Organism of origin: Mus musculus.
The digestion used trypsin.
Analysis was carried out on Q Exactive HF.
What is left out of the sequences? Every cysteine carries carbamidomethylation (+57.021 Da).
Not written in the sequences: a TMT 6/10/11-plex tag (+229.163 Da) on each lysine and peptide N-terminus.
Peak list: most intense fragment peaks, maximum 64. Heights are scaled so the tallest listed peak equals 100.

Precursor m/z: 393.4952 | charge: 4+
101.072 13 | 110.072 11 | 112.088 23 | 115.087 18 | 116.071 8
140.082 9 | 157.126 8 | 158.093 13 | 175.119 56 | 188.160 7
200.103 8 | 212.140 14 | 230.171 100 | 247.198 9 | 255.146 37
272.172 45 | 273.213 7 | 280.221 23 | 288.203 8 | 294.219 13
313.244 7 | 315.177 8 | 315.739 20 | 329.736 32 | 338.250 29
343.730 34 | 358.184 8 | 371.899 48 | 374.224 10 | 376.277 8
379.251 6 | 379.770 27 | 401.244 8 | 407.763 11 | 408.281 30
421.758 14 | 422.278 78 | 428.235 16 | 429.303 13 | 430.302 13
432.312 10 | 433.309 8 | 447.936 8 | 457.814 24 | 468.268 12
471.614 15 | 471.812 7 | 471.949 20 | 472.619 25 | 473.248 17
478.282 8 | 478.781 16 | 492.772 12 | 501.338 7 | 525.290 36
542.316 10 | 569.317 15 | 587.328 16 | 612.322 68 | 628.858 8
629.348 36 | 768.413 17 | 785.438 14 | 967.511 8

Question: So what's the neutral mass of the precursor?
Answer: Result 1569.952 Da; calc: (m/z − 1.00728) × 4.

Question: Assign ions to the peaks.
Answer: 175.119: y1, 272.172: y2, 542.316: y5, 629.348: y6, 315.177: y6(2+), 785.438: y8, 492.772: y10(2+), 294.219: b1(2+), 329.736: b2(2+), 422.278: b4(2+), 471.812: b5(2+), 158.093: y1-17, 255.146: y2-17, 468.268: y4-17, 525.290: y5-17, 612.322: y6-17, 768.413: y8-17, 967.511: y10-17, 358.184: internal SGGR, 101.072: Imm-Q, 112.088: Imm-R-17, 230.171: whole tag

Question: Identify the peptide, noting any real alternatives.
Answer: KAQGVSGGRPR (near certain, 99%)